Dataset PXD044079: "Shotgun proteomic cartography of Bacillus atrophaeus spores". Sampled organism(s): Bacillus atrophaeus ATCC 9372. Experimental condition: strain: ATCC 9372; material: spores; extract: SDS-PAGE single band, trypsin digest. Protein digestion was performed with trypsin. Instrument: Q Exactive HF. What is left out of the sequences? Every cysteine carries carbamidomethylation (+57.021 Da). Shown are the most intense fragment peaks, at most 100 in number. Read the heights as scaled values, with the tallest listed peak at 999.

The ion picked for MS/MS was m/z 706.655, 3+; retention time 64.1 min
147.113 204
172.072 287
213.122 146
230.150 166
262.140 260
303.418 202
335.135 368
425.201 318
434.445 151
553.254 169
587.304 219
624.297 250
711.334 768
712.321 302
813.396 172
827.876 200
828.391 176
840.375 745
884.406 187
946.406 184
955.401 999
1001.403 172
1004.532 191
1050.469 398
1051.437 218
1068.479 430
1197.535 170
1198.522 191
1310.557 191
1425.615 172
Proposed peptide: NGYETKDLEIDESAQYDK, 99%
Modifications: none | Protein: Spore membrane component (BATR1942_09340, A0ABM5LYI6) | Residues: 307-324 | Organism: Bacillus atrophaeus | Neutral mass: 2116.943 Da
Marked peaks: 955.401 = y8 | 711.334 = y6 | 840.375 = y7 | 1068.479 = y9 | 1050.469 = b9 | 335.135 = b3 | 425.201 = y3 | 172.072 = b2 | 262.140 = y2 | 624.297 = y5 | 1051.437 = y9-17 | 147.113 = y1 | 1425.615 = y12 | 1197.535 = y10 | 553.254 = y4 | 230.150 = int(TK)